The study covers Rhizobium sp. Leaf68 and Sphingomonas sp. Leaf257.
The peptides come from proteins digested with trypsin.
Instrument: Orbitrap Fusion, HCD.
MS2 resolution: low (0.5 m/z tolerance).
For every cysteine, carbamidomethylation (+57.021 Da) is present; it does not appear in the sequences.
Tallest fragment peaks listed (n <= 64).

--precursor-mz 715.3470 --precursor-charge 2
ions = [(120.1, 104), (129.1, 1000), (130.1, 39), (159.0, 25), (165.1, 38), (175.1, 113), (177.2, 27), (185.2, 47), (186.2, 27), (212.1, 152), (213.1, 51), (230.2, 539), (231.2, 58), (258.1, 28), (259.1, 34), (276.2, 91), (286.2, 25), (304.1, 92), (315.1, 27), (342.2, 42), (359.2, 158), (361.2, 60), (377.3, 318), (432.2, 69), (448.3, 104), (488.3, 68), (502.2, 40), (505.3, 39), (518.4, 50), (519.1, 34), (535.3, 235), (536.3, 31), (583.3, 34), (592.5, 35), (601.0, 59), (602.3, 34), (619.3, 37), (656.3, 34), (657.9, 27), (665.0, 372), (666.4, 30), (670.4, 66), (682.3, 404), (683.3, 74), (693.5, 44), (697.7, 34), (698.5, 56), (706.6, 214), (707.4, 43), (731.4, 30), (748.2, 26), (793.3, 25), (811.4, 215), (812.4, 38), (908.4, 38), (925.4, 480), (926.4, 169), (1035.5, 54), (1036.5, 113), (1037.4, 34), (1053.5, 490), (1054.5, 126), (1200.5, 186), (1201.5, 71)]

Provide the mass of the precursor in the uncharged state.
(m/z − 1.00728) × 2 = 1428.679 Da.

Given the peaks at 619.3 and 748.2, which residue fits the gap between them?
Difference 128.9, in line with glutamate (E) (residue mass 129.0).

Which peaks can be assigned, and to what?
immonium F at 120.1, immonium W at 159.0, y1 at 175.1, b2-H2O at 212.1, b2 at 230.2, b3-H2O at 359.2, y2 at 361.2, b3 at 377.3, y3 at 448.3, b4-NH3 at 488.3, b4 at 505.3, y4 at 535.3, y4 isotope at 536.3, y9++ at 601.0, b5-NH3 at 602.3, b5 at 619.3, y10++ at 665.0, y5 at 682.3, y5 isotope at 683.3, prec-H2O++ at 706.6, b6-NH3 at 731.4, b6 at 748.2, y6-H2O at 793.3, y6 at 811.4, y6 isotope at 812.4, y7-NH3 at 908.4, y7 at 925.4, y7 isotope at 926.4, y8-H2O at 1035.5, y8-NH3 at 1036.5, y8-NH3 isotope at 1037.4, y8 at 1053.5, y8 isotope at 1054.5, y9 at 1200.5, y9 isotope at 1201.5

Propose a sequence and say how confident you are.
- TKFQNEFSSWR, high, 99%

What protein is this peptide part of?
DUF2171 domain-containing protein (N4G62_07690, A0ABU5LPN5, Sphingomonas sanguinis), residues 258 to 268.

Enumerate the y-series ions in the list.
y1, y2, y3, y4, y5, y6, y7, y8, y9 and y10.

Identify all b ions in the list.
b2, b3, b4, b5 and b6.

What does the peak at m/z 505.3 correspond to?
For m/z 505.3, the assignment is b4: the first 4 residues (TKFQ), charge 1+.